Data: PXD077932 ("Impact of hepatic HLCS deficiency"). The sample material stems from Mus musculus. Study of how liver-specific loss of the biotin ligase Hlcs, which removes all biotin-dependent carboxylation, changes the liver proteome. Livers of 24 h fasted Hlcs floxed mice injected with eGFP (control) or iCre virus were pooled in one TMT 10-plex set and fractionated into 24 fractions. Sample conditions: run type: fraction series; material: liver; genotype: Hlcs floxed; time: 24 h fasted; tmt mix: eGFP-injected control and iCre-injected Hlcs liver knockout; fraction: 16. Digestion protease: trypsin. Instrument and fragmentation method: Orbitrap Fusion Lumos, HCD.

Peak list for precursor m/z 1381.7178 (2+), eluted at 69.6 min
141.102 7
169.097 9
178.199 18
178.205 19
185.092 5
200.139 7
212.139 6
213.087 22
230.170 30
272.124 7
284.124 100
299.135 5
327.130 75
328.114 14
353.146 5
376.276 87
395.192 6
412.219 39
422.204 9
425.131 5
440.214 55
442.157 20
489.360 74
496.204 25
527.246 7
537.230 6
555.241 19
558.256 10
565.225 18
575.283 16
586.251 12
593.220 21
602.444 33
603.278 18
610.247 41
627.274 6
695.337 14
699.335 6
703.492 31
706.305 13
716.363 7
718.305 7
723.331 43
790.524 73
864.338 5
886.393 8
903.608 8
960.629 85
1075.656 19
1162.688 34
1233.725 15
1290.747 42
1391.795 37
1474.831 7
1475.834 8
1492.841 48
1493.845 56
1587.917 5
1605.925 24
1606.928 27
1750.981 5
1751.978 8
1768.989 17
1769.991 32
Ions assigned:
internal PA-CO 141.102
internal PA 169.097
internal DP-CO 185.092
internal DP 213.087
whole tag 230.170
b3+ 272.124
internal PAD 284.124
internal PDN 327.130
internal DPD 328.114
y1+ 376.276
a5+ 412.219
b5-H2O+ 422.204
b5+ 440.214
internal DPDN 442.157
y2+ 489.360
internal PADPD 496.204
a6+ 527.246
b6-H2O+ 537.230
b6+ 555.241
y3+ 602.444
internal PDNIY 603.278
internal PADPDN 610.247
y4+ 703.492
internal PDNIYL 716.363
y5+ 790.524
b9-NH3+ 864.338
y6+ 903.608
y7+ 960.629
y8+ 1075.656
y9+ 1162.688
y10+ 1233.725
y11+ 1290.747
y12+ 1391.795
y13-H2O+ 1474.831
y13-H2O+ isotope 1475.834
y13+ 1492.841
y13+ isotope 1493.845
y14-H2O+ 1587.917
y14+ 1605.925
y14+ isotope 1606.928
y15-H2O+ 1750.981
y15-NH3+ 1751.978
y15+ 1768.989
y15+ isotope 1769.991
Likeliest peptide: DGVPADPDNIYLTTGASDGISTILK[+229.1629], very high
Mods: a TMT 6/10/11-plex tag on K25
Chemical formula: C118[13C]4H197N28[15N]O43
Monoisotopic mass: 2761.4225 Da
Precursor mass error: -0.5 ppm
Matched intensity: 84%
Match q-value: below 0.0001
Source protein: Alanine aminotransferase 2 (Gpt2, Q8BGT5)
Protein positions: 171-195
Taxon: Mus musculus
Observed mass: 2761.421 Da
Order taken from the database: D1-V3, P4-A5, P7-I10